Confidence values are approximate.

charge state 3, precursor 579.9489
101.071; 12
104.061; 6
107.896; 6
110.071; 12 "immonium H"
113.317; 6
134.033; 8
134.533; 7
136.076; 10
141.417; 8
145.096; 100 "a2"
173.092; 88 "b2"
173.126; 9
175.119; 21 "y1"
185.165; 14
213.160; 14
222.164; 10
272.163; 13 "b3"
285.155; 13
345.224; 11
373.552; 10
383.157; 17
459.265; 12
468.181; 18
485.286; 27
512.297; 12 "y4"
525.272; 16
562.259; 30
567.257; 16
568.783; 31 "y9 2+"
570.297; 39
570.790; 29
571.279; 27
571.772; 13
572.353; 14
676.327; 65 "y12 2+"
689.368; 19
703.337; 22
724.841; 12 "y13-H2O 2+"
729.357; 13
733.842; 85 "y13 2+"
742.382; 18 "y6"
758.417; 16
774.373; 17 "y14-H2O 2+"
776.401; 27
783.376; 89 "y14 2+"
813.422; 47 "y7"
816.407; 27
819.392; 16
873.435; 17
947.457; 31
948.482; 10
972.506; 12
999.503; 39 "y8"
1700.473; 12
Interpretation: TAVDSGAHWATESLHR
Probability correct: 99%
Elemental formula: C74H112N24O25 | Calculated mass: 1736.8230 Da | Precursor mass error: +1.0 ppm | Measured neutral mass: 1736.825 Da | Stretches of unproven order: T1-A2, S5-A7, T11-E12, S13-H15
Likely interfering peptide: QGVDADINGLR/2 at m/z 579.30, with b3 285.155, y3 345.224, y4 459.265, y5 572.353, y7 758.417, y9 972.506

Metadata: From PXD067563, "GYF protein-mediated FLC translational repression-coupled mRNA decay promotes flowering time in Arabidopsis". organism=Arabidopsis thaliana. Sample details: material: seedlings; time: 1 week old; genotype: gyf-1 complemented with pGYF1-GYF1-GFP; treatment: GFP-Trap pull-down; extract: GFP-Trap immunoprecipitate, on-bead digest. Protein cleavage by trypsin. Instrument: Orbitrap Eclipse, HCD.